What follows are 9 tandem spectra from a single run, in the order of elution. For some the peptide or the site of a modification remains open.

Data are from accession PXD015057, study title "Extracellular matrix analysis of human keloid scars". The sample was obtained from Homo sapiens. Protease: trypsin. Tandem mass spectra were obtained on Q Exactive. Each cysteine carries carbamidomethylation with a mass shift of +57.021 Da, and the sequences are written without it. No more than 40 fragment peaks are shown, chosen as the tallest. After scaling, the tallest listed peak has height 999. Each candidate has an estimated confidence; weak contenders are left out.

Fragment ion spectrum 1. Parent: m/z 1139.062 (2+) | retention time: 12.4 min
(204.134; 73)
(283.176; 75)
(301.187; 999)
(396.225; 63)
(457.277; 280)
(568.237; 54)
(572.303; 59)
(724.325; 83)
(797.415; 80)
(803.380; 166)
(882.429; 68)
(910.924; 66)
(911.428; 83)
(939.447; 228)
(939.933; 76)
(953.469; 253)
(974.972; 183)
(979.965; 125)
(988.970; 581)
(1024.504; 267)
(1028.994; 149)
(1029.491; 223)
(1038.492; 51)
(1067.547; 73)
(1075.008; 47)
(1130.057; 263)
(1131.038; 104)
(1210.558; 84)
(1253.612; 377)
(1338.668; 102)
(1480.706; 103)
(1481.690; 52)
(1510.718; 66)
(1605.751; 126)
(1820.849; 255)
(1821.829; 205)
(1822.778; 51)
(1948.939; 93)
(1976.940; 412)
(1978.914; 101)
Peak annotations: 204.134 is y2, 301.187 is y3, 457.277 is y5, 572.303 is y6, 797.415 is y9, 1024.504 is y12, 1210.558 is y14, 1338.668 is y15, 1510.718 is y17, 953.469 is y21^2, 939.447 is b11, 1067.547 is b12, 1253.612 is b14, 1480.706 is b17, 1820.849 is b21, 910.924 is b21^2, 1976.940 is b23, 988.970 is b23^2, 283.176 is y3-H2O, 979.965 is b23-H2O^2, 1948.939 is a23, 1130.057 is p-H2O^2, 396.225 is P[+15.9949]GPK internal, 911.428 is b21^2+i
Peptide call: GGLGSP[+15.9949]GPKGDKGEP[+15.9949]GGPGADGVPGK 35% / other 65%
Observed mass: 2276.109 Da

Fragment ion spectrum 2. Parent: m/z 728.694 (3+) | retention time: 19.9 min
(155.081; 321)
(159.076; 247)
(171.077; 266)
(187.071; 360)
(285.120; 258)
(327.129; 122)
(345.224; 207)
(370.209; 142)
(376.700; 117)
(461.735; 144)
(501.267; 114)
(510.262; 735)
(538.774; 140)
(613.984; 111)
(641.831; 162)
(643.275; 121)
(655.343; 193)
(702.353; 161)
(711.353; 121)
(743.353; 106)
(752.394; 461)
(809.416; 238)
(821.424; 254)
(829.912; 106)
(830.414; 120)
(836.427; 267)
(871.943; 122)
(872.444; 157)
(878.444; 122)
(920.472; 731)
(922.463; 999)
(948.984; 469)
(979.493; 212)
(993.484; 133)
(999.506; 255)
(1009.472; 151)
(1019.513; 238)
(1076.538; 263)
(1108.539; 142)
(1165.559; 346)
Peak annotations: 501.267 is y5, 655.343 is y7, 752.394 is y8, 376.700 is y8^2, 809.416 is y9, 922.463 is y10, 461.735 is y10^2, 1019.513 is y11, 510.262 is y11^2, 1076.538 is y12, 538.774 is y12^2, 836.427 is y18^2, 871.943 is y19^2, 920.472 is y20^2, 948.984 is y21^2, 999.506 is y22^2, 187.071 is b2, 1009.472 is b11, 1108.539 is b12, 1165.559 is b13, 327.129 is b4-H2O, 159.076 is a2, 155.081 is GP internal, 171.077 is P[+15.9949]G internal, 872.444 is y19^2+i
Peptide call: GETGPAGRPGEVGPP[+15.9949]GPPGPAGEK 90%
Backbone bonds with an ion: 13 of 23
Taxon: Homo sapiens
Observed mass: 2183.060 Da

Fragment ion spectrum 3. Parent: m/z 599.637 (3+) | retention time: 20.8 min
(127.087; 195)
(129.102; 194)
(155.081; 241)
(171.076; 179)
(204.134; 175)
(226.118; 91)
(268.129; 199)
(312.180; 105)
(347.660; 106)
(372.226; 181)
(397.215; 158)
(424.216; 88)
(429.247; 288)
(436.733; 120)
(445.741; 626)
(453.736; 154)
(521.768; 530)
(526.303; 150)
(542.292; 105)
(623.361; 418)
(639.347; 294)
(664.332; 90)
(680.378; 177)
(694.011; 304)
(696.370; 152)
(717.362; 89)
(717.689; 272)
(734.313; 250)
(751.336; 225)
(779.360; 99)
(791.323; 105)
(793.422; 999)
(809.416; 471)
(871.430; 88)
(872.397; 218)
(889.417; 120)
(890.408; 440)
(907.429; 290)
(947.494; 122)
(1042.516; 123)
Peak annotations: 204.134 is y2, 372.226 is y4, 429.247 is y5, 526.303 is y6, 312.180 is y7^2, 680.378 is y8, 793.422 is y9, 397.215 is y9^2, 445.741 is y10^2, 947.494 is y11, 424.216 is b5, 779.360 is b9, 907.429 is b11, 889.417 is b11-H2O, 890.408 is b11-NH3, 129.102 is a2, 127.087 is GP-CO internal, 155.081 is GP internal, 171.076 is P[+15.9949]G internal, 226.118 is AGP internal, 268.129 is GPP[+15.9949] internal
Peptide call: VGPP[+15.9949]GPSGNAGPP[+15.9949]GPPGPAGK 40% / VGPP[+15.9949]GPSGNAGPPGPP[+15.9949]GPAGK 25% / other 35%
Observed mass: 1795.889 Da

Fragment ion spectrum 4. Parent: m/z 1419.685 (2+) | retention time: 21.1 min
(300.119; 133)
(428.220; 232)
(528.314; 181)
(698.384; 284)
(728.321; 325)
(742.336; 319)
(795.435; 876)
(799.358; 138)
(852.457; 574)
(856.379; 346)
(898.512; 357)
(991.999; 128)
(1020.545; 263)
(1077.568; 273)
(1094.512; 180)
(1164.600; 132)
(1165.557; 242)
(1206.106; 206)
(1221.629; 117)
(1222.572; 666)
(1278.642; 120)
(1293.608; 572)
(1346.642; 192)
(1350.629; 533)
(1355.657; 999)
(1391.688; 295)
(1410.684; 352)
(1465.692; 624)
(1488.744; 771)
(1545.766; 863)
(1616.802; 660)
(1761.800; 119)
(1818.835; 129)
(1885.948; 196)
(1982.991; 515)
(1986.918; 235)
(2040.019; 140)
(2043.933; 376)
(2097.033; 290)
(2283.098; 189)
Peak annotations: 528.314 is y5, 698.384 is y7, 795.435 is y8, 852.457 is y9, 1020.545 is y11, 1077.568 is y12, 1164.600 is y13, 1221.629 is y14, 1278.642 is y15, 1391.688 is y16, 1488.744 is y17, 1545.766 is y18, 1616.802 is y19, 1885.948 is y22, 1982.991 is y23, 991.999 is y23^2, 2040.019 is y24, 2097.033 is y25, 2283.098 is y27, 1206.106 is y28^2, 1355.657 is y31^2, 742.336 is b8, 799.358 is b9, 856.379 is b10, 1222.572 is b14, 1293.608 is b15, 1350.629 is b16, 1761.800 is b21, 1818.835 is b22, 1986.918 is b24, 2043.933 is b25, 1346.642 is b32^2, 1410.684 is p-H2O^2, 300.119 is P[+15.9949]GE internal
Peptide call: GAP[+15.9949]GEKGEGGPP[+15.9949]GVAGPP[+15.9949]GGSGPAGPP[+15.9949]GPQGVK 70% / other 30%
Observed mass: 2837.355 Da

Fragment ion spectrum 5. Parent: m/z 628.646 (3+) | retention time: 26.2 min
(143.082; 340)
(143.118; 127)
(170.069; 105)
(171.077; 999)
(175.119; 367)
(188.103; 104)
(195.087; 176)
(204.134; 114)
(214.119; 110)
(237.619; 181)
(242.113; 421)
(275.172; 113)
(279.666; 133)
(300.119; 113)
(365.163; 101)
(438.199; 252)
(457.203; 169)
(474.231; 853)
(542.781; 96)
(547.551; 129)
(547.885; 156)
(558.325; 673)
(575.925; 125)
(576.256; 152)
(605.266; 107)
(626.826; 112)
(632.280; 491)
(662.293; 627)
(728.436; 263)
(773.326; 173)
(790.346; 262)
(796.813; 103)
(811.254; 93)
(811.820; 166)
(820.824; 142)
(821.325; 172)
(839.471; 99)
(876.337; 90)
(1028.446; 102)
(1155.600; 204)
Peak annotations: 204.134 is y2, 275.172 is y3, 558.325 is y6, 279.666 is y6^2, 728.436 is y8, 1155.600 is y12, 626.826 is y13^2, 195.087 is b2, 632.280 is b7, 1028.446 is b11, 300.119 is P[+15.9949]GE internal, 438.199 is P[+15.9949]GPP[+15.9949]G internal
Peptide call: GHP[+15.9949]GPP[+15.9949]GPP[+15.9949]GEQGLP[+15.9949]GLAGK 35% / other 65%
Observed mass: 1882.916 Da

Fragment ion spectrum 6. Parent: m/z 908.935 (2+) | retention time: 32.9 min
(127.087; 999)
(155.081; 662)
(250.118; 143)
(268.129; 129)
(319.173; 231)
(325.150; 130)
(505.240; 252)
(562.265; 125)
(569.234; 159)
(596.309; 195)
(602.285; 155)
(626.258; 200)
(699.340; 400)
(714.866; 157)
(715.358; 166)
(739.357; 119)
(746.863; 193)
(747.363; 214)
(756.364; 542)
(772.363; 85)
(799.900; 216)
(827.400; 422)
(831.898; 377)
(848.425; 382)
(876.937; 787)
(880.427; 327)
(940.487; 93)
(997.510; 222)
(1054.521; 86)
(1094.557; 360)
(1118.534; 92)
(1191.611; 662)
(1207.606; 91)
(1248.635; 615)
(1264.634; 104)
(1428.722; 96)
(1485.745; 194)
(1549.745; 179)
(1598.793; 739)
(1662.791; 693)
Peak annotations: 319.173 is y3, 505.240 is y5, 602.285 is y6, 699.340 is y7, 756.364 is y8, 827.400 is y9, 940.487 is y10, 997.510 is y11, 1094.557 is y12, 1191.611 is y13, 596.309 is y13^2, 1248.635 is y14, 746.863 is y16^2, 1549.745 is y17, 1662.791 is y18, 831.898 is y18^2, 880.427 is y19^2, 155.081 is b2, 268.129 is b3, 325.150 is b4, 569.234 is b6, 626.258 is b7, 1118.534 is b13, 1428.722 is y16-CH4SO, 714.866 is y16-CH4SO^2, 1485.745 is y17-CH4SO, 1598.793 is y18-CH4SO, 799.900 is y18-CH4SO^2, 848.425 is y19-CH4SO^2, 250.118 is b3-H2O, 562.265 is b7-CH4SO, 127.087 is a2, 876.937 is p-CH4SO^2, 747.363 is y16^2+i
Peptide call: GPP[+15.9949]GPM[+15.9949]GPPGLAGPPGESGR 45% / GPP[+15.9949]GP[+15.9949]MGPPGLAGPPGESGR 45%
Taxon: Homo sapiens
Observed mass: 1815.855 Da

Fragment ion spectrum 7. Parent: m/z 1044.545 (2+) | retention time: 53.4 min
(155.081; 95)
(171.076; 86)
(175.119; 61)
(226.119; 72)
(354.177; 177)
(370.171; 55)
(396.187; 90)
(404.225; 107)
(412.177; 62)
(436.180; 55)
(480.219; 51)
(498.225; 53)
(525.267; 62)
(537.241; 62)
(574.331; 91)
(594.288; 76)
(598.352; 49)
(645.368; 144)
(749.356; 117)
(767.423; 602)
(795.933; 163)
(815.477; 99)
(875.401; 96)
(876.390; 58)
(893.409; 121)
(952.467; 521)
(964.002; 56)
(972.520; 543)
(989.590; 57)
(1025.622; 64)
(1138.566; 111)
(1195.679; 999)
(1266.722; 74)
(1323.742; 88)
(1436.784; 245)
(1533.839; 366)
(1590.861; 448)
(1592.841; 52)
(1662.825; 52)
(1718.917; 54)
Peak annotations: 175.119 is y1, 404.225 is y4, 574.331 is y6, 645.368 is y7, 815.477 is y9, 1195.679 is y13, 1266.722 is y14, 1323.742 is y15, 1436.784 is y16, 1533.839 is y17, 767.423 is y17^2, 1590.861 is y18, 795.933 is y18^2, 1718.917 is y19, 972.520 is y22^2, 370.171 is b5, 498.225 is b6, 893.409 is b11, 964.002 is y22-NH3^2, 480.219 is b6-H2O, 537.241 is b7-H2O, 875.401 is b11-H2O, 876.390 is b11-NH3, 155.081 is PG internal, 171.076 is P[+15.9949]G internal, 226.119 is PGA internal, 354.177 is PGAQ internal, 396.187 is QGPP[+15.9949] internal
Peptide call: GSPGAQGPP[+15.9949]GAP[+15.9949]GPLGIAGITGAR 75% / other 25%
Observed mass: 2087.075 Da

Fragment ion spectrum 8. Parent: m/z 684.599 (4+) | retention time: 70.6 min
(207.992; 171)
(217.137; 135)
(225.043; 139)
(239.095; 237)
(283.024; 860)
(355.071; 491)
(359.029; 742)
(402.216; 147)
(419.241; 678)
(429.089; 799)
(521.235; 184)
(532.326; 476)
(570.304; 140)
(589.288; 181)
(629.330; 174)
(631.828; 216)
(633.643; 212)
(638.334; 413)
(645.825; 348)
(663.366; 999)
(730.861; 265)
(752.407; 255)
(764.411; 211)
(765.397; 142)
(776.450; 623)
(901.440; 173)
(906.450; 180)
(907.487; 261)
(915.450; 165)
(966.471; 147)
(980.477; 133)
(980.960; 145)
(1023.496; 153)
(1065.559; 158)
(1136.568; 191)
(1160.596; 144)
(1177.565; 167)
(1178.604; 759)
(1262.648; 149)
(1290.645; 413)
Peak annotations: 419.241 is y3, 532.326 is y4, 663.366 is y5, 776.450 is y6, 907.487 is y7, 1065.559 is y9, 1178.604 is y10, 638.334 is y11^2, 764.411 is b8, 1177.565 is b13, 589.288 is b13^2, 1290.645 is b14, 645.825 is b14^2, 730.861 is b16^2, 980.477 is b21^2, 402.216 is y3-NH3, 1160.596 is y10-H2O, 629.330 is y11-H2O^2, 1262.648 is a14
Peptide call: GPP[+15.9949]GRP[+15.9949]GLP[+15.9949]GADGLP[+15.9949]GPP[+15.9949]GTMLMLPFR 35% / other 65%
Observed mass: 2734.367 Da

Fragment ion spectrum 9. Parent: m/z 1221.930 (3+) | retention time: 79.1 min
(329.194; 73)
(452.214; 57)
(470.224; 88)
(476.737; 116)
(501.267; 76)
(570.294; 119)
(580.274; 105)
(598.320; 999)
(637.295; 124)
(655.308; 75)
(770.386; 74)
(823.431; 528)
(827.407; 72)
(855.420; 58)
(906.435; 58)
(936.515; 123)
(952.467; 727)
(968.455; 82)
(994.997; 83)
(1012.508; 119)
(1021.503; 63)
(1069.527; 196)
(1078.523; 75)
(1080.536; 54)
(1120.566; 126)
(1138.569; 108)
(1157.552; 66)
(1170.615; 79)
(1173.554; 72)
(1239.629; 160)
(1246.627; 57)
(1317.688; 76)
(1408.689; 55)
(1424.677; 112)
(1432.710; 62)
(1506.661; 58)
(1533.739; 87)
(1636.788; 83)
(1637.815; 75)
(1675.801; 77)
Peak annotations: 501.267 is y4, 598.320 is y5, 823.431 is y7, 936.515 is y8, 1170.615 is y10, 1317.688 is y11, 1432.710 is y12, 1636.788 is y14, 994.997 is y18^2, 1120.566 is y21^2, 1533.739 is y31^2, 655.308 is b8, 906.435 is b11, 1173.554 is b14, 1424.677 is b17, 1675.801 is b20, 580.274 is b7-H2O, 637.295 is b8-H2O, 452.214 is PPQE internal
Peptide call: TGDAGPVGPPGPP[+15.9949]GPPGPPGPPSAGFDFSFLPQPPQEK 20% / TGDAGPVGPPGPPGPP[+15.9949]GPPGPPSAGFDFSFLPQPPQEK 10% / other 70%
Observed mass: 3662.768 Da